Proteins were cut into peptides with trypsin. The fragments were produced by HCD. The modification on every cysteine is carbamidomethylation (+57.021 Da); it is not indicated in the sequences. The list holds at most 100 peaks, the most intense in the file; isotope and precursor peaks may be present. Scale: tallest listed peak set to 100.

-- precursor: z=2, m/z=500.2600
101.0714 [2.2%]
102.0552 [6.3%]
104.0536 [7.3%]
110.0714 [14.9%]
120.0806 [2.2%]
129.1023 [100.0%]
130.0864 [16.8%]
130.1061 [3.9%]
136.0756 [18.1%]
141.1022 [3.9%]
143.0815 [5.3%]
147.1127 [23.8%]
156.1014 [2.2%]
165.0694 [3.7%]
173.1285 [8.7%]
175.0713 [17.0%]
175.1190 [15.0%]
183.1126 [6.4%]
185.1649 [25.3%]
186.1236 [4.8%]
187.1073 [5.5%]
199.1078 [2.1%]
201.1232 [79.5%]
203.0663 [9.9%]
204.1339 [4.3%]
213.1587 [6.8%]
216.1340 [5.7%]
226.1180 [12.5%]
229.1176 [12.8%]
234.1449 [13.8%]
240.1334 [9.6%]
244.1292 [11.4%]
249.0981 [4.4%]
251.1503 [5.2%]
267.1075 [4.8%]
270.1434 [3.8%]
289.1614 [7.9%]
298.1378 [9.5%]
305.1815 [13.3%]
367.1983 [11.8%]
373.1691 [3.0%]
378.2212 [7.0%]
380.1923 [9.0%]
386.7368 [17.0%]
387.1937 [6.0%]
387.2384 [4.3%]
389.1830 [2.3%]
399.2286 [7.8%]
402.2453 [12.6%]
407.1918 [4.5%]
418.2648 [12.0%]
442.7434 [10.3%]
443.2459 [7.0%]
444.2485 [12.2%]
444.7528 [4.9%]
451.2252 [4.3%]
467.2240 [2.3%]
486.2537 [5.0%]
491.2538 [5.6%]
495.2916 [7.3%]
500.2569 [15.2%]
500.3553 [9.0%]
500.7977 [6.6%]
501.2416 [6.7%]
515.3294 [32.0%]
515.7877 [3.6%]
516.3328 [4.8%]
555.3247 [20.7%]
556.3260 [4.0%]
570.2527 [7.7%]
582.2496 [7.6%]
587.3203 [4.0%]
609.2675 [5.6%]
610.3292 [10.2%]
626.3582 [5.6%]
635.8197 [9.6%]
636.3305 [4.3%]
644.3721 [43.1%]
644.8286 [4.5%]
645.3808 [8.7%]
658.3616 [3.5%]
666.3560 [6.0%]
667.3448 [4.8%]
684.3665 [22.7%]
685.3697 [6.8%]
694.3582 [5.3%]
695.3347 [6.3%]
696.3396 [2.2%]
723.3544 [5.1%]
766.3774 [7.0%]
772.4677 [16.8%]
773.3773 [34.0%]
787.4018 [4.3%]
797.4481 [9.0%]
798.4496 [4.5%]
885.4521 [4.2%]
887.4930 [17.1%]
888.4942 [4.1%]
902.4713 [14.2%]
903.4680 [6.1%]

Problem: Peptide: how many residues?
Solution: Residue count: 9.

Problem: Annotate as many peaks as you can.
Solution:
- 147.1127: y1
- 234.1449: y2
- 305.1815: y3
- 418.2648: y4
- 555.3247: y5
- 684.3665: y6
- 797.4481: y7
- 399.2286: y7++
- 442.7434: y8++
- 203.0663: b2
- 582.2496: b5
- 695.3347: b6
- 766.3774: b7
- 129.1023: y1-H2O
- 130.0864: y1-NH3
- 216.1340: y2-H2O
- 201.1232: y4-NH3++
- 666.3560: y6-H2O
- 667.3448: y6-NH3
- 298.1378: b3-H2O
- 175.0713: a2
- 491.2538: precursor-H2O++
- 500.2569: precursor++
- 380.1923: internal LEH
- 467.2240: internal SLEH
- 102.0552: imm E
- 110.0714: imm H
- 130.1061: y1-H2O M+1
- 443.2459: y8++ M+1
- 556.3260: y5 M+1
- 685.3697: y6 M+1
- 696.3396: b6 M+1
- 798.4496: y7 M+1

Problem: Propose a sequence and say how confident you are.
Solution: DSLEHLASK, very strong, 99%

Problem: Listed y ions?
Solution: y1, y2, y3, y4, y5, y6, y7 and y8.

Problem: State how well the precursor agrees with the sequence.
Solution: With a calculated m/z of 500.2589, the error comes to +2.2 ppm.